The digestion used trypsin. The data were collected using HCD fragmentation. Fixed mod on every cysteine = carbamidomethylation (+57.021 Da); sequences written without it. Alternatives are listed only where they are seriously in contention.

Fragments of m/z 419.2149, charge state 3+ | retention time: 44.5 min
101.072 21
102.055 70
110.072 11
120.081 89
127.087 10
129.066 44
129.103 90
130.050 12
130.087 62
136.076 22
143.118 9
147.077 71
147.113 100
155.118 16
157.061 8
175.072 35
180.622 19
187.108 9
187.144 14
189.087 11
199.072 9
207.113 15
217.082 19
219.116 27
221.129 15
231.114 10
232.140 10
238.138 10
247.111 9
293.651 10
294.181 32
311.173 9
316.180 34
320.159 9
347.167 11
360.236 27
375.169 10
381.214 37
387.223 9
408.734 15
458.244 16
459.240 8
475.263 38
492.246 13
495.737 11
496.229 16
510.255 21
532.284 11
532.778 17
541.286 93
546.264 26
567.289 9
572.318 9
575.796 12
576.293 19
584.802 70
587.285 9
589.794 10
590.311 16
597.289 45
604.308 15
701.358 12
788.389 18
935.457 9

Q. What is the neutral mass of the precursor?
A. Using (m/z − 1.00728) × 3, the mass is 1254.623 Da.

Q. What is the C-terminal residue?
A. Lysine (K).

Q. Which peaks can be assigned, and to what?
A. [(147.113, "y_1 +K"), (294.181, "y_2 +F"), (381.214, "y_3 +S"), (510.255, "y_4 +E"), (597.289, "y_5 +S"), (541.286, "y_9(2+)"), (584.802, "y_10(2+) +S"), (175.072, "b_2 +SS"), (546.264, "b_5 +SRQ"), (129.103, "y_1-H2O"), (130.087, "y_1-NH3"), (492.246, "y_4-H2O"), (532.284, "y_9-H2O(2+)"), (532.778, "y_9-NH3(2+)"), (575.796, "y_10-H2O(2+)"), (576.293, "y_10-NH3(2+)"), (157.061, "b_2-H2O"), (147.077, "a_2"), (189.087, "int SE-CO"), (199.072, "int SE-H2O"), (217.082, "int SE"), (101.072, "imm Q"), (102.055, "imm E"), (120.081, "imm F")]

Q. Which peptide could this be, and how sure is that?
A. SSSRQLSESFK (firm, 99%)

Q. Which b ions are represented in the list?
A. b2 and b5.